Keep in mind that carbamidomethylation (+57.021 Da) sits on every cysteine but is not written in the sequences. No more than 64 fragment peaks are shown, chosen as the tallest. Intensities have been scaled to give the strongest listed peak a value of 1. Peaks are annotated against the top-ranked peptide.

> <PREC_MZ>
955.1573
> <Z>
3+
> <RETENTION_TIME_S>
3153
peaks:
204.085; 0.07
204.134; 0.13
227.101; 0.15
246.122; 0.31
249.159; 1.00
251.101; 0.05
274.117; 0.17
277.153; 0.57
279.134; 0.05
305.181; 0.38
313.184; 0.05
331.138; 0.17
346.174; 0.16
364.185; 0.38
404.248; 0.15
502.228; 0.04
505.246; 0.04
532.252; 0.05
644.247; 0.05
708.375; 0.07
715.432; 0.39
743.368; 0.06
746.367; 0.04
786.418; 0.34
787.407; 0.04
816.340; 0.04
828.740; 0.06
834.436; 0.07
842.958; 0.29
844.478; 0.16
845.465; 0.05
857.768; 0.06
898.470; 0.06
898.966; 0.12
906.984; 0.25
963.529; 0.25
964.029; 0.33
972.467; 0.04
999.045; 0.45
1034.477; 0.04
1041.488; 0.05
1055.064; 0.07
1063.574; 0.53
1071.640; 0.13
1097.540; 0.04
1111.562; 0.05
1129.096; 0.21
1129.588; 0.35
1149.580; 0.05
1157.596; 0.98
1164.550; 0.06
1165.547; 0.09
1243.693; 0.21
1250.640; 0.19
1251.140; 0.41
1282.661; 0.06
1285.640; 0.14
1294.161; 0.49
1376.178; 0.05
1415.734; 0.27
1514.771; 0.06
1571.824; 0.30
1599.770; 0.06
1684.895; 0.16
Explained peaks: 204.134 = y2, 305.181 = y3, 404.248 = y4, 715.432 = y7, 844.478 = y8, 1071.640 = y10, 1243.693 = y12, 1415.734 = y14, 708.375 = y14++, 1571.824 = y16, 786.418 = y16++, 1684.895 = y17, 842.958 = y17++, 906.984 = y18++, 963.529 = y19++, 999.045 = y20++, 1063.574 = y21++, 1129.096 = y22++, 1157.596 = y23++, 1250.640 = y24++, 1294.161 = y25++, 277.153 = b2, 364.185 = b3, 834.436 = y17-NH3++, 898.470 = y18-NH3++, 1055.064 = y21-NH3++, 1285.640 = y25-NH3++, 346.174 = b3-H2O, 532.252 = b4-H2O, 1165.547 = b22-NH3++, 249.159 = a2, 227.101 = int(EP), 246.122 = int(SW-CO), 251.101 = int(YS), 274.117 = int(SW), 313.184 = int(ALQ), 331.138 = int(SWG), 898.966 = y18-NH3++ isotope, 964.029 = y19++ isotope, 1129.588 = y22++ isotope, 1251.140 = y24++ isotope
What it could be:
- LYSWGMEALQLGVGDGDKVEPTLVTGK (confidence 0.99)
Modifications: none; Chemical formula: C128H203N31O41S; Calculated mass: 2862.4473 Da; Matched intensity: 91%; Backbone bonds with an ion: 18 of 26; Residues whose order the peaks leave open: L1-Y2, G12-V13, G14-D15, G16-D17, K18-V19, P21-L23, G26-K27

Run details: Salivary glands of four mature females per species dissected, sonicated in extraction buffer, centrifuged; reduced, alkylated, 2D Clean-Up Kit, in-solution trypsin digestion; nanoLC-ESI Q Exactive Plus, positive mode. The proteins were cleaved with trypsin. These spectra were measured on Q Exactive Plus.